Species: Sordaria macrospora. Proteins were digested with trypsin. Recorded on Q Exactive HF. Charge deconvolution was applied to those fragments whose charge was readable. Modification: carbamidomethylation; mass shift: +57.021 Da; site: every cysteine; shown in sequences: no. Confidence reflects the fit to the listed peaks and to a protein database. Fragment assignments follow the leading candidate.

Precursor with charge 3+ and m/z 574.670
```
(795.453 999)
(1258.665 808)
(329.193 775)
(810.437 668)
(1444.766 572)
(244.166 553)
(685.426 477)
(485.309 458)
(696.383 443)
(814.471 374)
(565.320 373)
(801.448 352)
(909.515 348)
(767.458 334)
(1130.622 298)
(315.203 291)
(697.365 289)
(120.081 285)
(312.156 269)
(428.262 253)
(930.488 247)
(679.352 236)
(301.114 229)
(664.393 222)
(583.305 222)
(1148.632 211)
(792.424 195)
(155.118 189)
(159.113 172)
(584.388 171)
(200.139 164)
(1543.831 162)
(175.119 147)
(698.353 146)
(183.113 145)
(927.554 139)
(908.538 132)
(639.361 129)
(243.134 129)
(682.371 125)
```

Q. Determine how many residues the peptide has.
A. 17 residues in total.

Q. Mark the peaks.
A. y2 +PK = 244.166, y3 +A = 315.203, y5 +GL = 485.309, y7 +TV = 685.426, y8 +E = 814.471, y9 +L = 927.554, b6 = 639.361, b7 +G = 696.383, b8 +V = 795.453, b9 +L = 908.538, a8 = 767.458, imm. F = 120.081

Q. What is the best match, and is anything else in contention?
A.
  ILHGFAGVLETVGLAPK (almost certain, 99%)

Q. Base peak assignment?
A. The identity of the m/z 795.453 peak is b8: the first 8 residues (ILHGFAGV), charge 1+.